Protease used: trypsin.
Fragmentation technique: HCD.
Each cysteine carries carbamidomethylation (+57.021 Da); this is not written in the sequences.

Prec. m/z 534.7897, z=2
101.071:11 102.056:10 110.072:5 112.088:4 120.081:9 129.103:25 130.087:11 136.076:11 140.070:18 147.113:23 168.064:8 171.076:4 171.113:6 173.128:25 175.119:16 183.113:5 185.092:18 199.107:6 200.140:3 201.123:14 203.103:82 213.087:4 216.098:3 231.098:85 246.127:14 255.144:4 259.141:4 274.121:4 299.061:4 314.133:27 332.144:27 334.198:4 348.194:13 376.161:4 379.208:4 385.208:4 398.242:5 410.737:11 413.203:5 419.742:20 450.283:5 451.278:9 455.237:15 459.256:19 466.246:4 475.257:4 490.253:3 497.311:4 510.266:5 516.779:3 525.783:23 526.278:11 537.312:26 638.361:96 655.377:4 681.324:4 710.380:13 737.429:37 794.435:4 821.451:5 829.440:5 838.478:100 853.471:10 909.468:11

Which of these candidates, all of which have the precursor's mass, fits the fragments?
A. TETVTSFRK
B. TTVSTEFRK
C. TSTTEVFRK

TETVTSFRK, candidate A.

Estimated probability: 99%
Fragment annotation:
mz,ion
147.113,y1
450.283,y3
537.312,y4
638.361,y5
737.429,y6
838.478,y7
419.742,y7++
231.098,b2
332.144,b3
129.103,y1-H2O
130.087,y1-NH3
821.451,y7-NH3
410.737,y7-H2O++
475.257,y8-H2O++
213.087,b2-H2O
314.133,b3-H2O
413.203,b4-H2O
203.103,a2
525.783,parent-H2O++
526.278,parent-NH3++
173.128,internal TV-CO
183.113,internal TV-H2O
201.123,internal TV
102.056,immonium E
112.088,immonium R-NH3
120.081,immonium F